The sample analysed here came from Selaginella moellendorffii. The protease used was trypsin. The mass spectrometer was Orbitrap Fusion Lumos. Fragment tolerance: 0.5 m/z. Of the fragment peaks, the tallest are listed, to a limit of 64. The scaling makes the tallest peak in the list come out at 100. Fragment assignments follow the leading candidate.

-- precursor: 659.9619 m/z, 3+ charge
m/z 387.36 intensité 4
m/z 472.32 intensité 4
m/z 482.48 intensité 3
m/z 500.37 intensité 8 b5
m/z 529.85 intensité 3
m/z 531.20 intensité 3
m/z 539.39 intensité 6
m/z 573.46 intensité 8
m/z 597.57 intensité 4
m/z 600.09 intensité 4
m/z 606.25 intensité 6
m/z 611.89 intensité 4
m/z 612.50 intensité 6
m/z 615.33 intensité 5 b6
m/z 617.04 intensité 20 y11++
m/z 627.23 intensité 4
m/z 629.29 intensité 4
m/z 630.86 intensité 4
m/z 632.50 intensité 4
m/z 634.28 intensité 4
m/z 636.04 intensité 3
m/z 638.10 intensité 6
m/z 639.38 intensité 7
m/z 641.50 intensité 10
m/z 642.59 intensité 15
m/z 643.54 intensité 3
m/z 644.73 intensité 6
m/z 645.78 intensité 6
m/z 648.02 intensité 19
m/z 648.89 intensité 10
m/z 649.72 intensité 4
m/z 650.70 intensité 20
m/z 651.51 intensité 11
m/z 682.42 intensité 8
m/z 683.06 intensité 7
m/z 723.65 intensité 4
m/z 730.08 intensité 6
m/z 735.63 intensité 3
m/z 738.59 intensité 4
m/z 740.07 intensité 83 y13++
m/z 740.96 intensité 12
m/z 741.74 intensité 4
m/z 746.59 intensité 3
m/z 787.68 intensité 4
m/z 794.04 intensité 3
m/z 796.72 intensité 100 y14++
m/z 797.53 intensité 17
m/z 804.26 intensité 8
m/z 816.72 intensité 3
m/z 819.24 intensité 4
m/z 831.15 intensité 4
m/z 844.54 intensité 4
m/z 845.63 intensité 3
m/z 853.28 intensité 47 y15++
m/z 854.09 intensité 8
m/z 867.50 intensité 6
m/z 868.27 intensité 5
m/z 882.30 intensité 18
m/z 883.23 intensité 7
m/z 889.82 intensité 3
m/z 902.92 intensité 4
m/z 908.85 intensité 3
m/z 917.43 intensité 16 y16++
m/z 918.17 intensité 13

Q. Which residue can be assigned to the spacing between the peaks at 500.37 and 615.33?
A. The distance between the peaks is 114.96, which fits the residue mass of aspartate (D), 115.03.

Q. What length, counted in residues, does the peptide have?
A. Length: 18 residues.

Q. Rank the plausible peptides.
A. GSEILDMSSDQDSTDLHK (99%)

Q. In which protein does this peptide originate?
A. thiamine diphosphokinase (SELMODRAFT_89499, D8RAQ2), residues 96 to 113 (not unique: other genes encoding it, 1).

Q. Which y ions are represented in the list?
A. y11, y13, y14, y15 and y16.

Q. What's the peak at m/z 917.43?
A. m/z 917.43 corresponds to y16++, i.e. the last 16 residues (EILDMSSDQDSTDLHK), charge 2+.

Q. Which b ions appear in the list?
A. b5 and b6.